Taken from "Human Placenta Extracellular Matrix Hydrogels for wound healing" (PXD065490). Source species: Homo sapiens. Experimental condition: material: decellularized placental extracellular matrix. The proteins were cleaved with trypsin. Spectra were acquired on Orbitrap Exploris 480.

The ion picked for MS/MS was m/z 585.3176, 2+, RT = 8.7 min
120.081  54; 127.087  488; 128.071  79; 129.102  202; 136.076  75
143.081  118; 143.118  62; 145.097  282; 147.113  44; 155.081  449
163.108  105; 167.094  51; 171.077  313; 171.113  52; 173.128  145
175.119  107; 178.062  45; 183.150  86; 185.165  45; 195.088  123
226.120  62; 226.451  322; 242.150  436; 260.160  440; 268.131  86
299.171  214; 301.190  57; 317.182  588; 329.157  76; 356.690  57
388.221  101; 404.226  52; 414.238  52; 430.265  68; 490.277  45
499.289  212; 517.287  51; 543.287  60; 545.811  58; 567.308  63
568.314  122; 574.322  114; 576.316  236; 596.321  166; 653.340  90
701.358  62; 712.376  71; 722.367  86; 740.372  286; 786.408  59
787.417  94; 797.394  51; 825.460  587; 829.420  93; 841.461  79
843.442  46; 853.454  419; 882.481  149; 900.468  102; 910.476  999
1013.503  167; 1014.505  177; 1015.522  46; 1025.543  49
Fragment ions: y1-H2O 129.102 | y1 147.113 | y2-H2O 242.150 | y2 260.160 | y3-H2O 299.171 | y3 317.182 | b3 329.157 | y4 430.265 | y10++ 499.289 | y6 574.322 | parent-H2O++ 576.316 | b6 596.321 | b7 653.340 | a8 712.376 | b8-H2O 722.367 | b8 740.372 | a9 825.460 | b9 853.454 | a10 882.481 | b10 910.476
Sequence: GDRGPIGSIGP(ox)K (75%); else another sequence or form (25%)
Measured neutral mass: 1168.621 Da